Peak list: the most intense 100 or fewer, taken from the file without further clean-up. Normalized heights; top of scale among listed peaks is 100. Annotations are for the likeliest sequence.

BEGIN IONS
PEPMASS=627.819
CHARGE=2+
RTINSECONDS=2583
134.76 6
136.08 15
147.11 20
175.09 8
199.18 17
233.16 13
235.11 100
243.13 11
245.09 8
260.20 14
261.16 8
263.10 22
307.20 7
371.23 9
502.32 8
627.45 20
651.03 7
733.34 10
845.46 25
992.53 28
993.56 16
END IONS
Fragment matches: 147.11 is y1, 260.20 is y2, 502.32 is y4, 845.46 is y7, 992.53 is y8, 263.10 is b2, 371.23 is y3-H2O, 245.09 is b2-H2O, 235.11 is a2, 243.13 is internal-IE
Candidates: {"DFFDDLIEIK": "firm"}
Modifications: none; Calculated monoisotopic mass: 1253.6180 Da; Intensity explained: 66%; Observed mass: 1253.623 Da

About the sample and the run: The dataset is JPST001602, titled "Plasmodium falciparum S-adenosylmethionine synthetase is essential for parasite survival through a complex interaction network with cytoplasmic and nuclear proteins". Recorded for this sample: organism: Plasmodium falciparum; strain: NF54; extract: streptavidin pull-down of biotinylated proteins; method: nanoLC-MS/MS Orbitrap Exploris 480 DDA positive mode. The protein sample was treated with trypsin for digestion. MS/MS fragmentation: HCD.